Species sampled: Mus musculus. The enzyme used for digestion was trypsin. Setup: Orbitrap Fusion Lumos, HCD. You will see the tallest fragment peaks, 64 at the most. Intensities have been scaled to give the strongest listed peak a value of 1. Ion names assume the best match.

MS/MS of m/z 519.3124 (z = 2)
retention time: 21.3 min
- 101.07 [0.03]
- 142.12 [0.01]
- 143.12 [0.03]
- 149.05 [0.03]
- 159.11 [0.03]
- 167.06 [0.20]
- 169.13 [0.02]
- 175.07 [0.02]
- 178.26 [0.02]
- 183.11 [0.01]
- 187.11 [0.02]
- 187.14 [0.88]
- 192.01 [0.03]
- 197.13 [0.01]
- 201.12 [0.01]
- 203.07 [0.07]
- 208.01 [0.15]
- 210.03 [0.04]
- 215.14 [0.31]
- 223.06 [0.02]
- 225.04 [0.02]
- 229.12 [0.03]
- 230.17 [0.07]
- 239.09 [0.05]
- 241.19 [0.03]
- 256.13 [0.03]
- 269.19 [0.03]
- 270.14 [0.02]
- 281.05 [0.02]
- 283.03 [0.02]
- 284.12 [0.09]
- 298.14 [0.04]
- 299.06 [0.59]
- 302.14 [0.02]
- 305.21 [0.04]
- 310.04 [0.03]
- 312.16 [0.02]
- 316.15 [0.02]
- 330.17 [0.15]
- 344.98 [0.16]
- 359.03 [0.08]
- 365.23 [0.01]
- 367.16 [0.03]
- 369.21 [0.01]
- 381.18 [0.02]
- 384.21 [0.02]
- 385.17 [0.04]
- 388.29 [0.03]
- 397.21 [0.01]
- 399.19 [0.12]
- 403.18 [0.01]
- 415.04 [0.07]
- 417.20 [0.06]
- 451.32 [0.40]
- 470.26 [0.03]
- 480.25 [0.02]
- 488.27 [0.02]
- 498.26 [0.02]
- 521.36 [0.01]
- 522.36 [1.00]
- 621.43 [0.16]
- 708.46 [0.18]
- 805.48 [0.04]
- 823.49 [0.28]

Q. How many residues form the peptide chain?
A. Its length is 7 residues.

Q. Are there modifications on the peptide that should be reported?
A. Yes. To report: a TMTpro tag on K7.

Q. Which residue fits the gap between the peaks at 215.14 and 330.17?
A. Spacing 115.03 -> aspartate (D), residue mass 115.03.

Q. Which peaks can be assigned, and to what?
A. 451.32: y1 +K[TMTpro]; 522.36: y2 +A; 621.43: y3 +V; 708.46: y4 +S; 823.49: y5 +D; 215.14: b2 +TL; 330.17: b3 +D; 417.20: b4 +S; 805.48: y5-H2O; 197.13: b2-H2O; 312.16: b3-H2O; 399.19: b4-H2O; 498.26: b5-H2O; 187.14: a2; 159.11: int(SV-CO); 175.07: int(DS-CO); 187.11: int(SV); 201.12: int(LD-CO); 203.07: int(DS); 229.12: int(LD); 284.12: int(DSV-H2O); 298.14: int(LDS-H2O); 302.14: int(DSV); 316.15: int(LDS); 305.21: whole tag

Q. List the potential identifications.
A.
* TLDSVAK[TMTpro] (prob. 98%)

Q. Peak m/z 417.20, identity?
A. Peak m/z 417.20 -> b4: the first 4 residues (TLDS), charge 1+.

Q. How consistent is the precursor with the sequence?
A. Error in ppm: +1.3 (calculated m/z 519.3117).

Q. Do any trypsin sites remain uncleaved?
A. Zero.

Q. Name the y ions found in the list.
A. y1, y2, y3, y4 and y5.